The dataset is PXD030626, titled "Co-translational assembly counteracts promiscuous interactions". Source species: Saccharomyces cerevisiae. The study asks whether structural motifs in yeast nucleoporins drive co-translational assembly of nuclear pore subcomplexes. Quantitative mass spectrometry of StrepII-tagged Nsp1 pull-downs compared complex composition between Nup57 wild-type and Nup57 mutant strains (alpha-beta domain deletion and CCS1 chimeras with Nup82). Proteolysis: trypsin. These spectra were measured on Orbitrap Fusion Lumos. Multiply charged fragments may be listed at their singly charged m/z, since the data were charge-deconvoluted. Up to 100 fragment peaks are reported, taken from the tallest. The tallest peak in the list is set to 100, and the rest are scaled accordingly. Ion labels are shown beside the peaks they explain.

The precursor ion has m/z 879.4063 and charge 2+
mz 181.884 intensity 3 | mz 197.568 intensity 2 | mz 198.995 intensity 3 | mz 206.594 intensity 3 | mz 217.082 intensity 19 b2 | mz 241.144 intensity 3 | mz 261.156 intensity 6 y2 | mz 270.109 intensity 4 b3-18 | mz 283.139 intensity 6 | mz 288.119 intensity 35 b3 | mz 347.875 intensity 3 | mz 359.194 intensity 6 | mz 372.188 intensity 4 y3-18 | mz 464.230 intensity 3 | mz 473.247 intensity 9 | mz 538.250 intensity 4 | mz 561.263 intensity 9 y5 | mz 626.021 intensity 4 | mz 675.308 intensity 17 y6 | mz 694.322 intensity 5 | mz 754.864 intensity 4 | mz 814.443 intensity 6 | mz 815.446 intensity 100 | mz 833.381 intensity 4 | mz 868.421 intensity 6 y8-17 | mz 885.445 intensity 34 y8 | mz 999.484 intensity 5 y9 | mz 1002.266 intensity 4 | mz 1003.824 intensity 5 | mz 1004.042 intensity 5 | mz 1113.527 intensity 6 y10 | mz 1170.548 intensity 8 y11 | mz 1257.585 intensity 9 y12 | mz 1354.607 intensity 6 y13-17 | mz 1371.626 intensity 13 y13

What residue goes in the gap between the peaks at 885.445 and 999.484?
A residue mass of 114.043, that of asparagine (N), matches the observed gap of 114.039.

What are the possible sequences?
TDAVNSGNNPLNGNENK
Confidence: secure, 99%
Alternative assignments: nothing close

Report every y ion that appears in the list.
y2, y5, y6, y8, y9, y10, y11, y12 and y13.

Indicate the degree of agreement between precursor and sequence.
The calculated m/z equals 879.4061; accordingly, the error equals +0.2 ppm.